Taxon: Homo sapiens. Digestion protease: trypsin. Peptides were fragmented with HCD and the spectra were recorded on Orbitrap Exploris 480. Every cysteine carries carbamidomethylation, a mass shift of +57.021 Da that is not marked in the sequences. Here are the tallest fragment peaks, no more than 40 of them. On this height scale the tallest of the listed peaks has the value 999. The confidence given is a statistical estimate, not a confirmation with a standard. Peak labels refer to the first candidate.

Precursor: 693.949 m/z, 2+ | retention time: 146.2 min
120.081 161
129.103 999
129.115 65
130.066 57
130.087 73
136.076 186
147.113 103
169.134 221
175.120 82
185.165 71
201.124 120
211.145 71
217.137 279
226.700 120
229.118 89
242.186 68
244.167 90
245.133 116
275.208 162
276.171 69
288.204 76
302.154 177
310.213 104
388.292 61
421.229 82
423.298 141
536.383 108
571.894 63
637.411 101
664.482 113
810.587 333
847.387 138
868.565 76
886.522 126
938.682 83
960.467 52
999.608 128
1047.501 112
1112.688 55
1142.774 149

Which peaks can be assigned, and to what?
147.113 → y1
275.208 → y2
388.292 → y3
810.587 → y7
938.682 → y8
1142.774 → y10
571.894 → y10²⁺
637.411 → y11²⁺
245.133 → b2
302.154 → b3
886.522 → b8
999.608 → b9
1112.688 → b10
129.103 → y1-H2O
130.087 → y1-NH3
217.137 → a2
310.213 → int. PLV
423.298 → int. PLVL
536.383 → int. PLVLL
664.482 → int. PLVLLK
120.081 → Imm-F

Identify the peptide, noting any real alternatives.
LMGFKPLVLLKK
Estimated confidence: almost certain, 99%